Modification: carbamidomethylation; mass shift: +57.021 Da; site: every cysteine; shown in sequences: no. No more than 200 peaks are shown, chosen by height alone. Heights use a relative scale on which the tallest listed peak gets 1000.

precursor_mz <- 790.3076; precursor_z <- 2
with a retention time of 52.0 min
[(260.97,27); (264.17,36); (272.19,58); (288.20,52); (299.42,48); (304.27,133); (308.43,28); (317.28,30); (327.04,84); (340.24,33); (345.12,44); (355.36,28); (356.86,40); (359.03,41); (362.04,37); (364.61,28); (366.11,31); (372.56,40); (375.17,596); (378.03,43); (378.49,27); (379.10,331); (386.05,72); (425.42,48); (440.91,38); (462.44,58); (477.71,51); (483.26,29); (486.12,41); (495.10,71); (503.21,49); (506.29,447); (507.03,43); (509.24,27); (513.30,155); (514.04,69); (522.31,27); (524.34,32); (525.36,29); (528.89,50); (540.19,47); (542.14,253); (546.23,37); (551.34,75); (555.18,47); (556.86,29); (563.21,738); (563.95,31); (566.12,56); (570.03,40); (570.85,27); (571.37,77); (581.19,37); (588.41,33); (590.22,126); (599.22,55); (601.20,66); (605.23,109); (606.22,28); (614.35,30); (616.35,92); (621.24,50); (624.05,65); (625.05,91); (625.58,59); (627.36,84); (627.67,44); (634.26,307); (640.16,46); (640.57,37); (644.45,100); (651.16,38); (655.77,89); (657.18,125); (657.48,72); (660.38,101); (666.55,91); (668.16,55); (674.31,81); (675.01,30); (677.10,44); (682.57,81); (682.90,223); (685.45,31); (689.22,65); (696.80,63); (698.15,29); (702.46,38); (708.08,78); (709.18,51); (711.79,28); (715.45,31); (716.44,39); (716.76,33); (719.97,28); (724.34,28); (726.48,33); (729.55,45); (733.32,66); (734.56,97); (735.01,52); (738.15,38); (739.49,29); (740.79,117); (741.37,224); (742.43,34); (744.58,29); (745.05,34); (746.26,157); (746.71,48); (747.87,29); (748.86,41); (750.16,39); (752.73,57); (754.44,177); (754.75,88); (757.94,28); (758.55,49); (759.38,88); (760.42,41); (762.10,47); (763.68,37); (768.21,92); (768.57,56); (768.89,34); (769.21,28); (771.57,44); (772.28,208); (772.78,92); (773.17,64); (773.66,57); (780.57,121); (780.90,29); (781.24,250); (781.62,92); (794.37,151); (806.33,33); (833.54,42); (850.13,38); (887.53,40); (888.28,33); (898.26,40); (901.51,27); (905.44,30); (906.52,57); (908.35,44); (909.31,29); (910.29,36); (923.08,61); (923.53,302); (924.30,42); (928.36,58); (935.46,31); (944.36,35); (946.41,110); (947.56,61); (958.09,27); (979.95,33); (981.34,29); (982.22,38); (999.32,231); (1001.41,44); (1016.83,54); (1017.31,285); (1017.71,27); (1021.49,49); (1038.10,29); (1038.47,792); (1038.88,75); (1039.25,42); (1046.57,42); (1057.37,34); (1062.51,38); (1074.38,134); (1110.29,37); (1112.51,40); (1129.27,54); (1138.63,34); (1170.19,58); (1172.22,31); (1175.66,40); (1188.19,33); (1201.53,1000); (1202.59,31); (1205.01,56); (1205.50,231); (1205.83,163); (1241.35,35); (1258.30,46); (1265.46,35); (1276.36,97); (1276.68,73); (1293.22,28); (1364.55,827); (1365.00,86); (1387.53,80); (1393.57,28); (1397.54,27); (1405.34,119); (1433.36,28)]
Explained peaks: 304.27 [y2+ +ER], 375.17 [y3+ +A], 506.29 [y4+ +M], 563.21 [y5+ +G], 634.26 [y6+ +A], 794.37 [y7+ +C], 923.53 [y8+ +E], 1038.47 [y9+ +D], 1201.53 [y10+ +Y], 1364.55 [y11+ +Y], 682.90 [y11++], 379.10 [b3+ +SQY], 542.14 [b4+ +Y], 657.18 [b5+ +D], 946.41 [b7+ +EC], 1017.31 [b8+ +A], 1074.38 [b9+ +G], 1205.50 [b10+ +M], 1276.36 [b11+ +A], 1405.34 [b12+ +E], 616.35 [y6-H2O+], 524.34 [b4-H2O+], 768.21 [b6-H2O+], 928.36 [b7-H2O+], 999.32 [b8-H2O+], 1387.53 [b12-H2O+], 781.24 [parent-H2O++], 947.56 [b7+ 13C], 1202.59 [y10+ 13C]
Shortlist:
- SQYYDECAGMAER	confident
Modifications: only the fixed ones; Molecular formula: C64H94N18O25S2; Error: -4.6 ppm; Matched intensity: 47%; Source protein: Aspartate aminotransferase (AB1Y20_009529, A0AB34K0Z0); Location: 346-358; Observed mass: 1578.601 Da

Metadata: The sample originates from Prymnesium parvum. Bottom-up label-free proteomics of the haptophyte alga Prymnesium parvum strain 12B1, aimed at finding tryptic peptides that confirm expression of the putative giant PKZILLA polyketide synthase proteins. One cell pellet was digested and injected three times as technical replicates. The sample: strain: 12B1; material: lyophilized cell pellet; extract: tryptic peptides (urea/SDS lysate). The peptides result from digestion with trypsin. Mass spectrometer Orbitrap Fusion, fragmentation CID. Fragment m/z values are accurate only to about 0.5.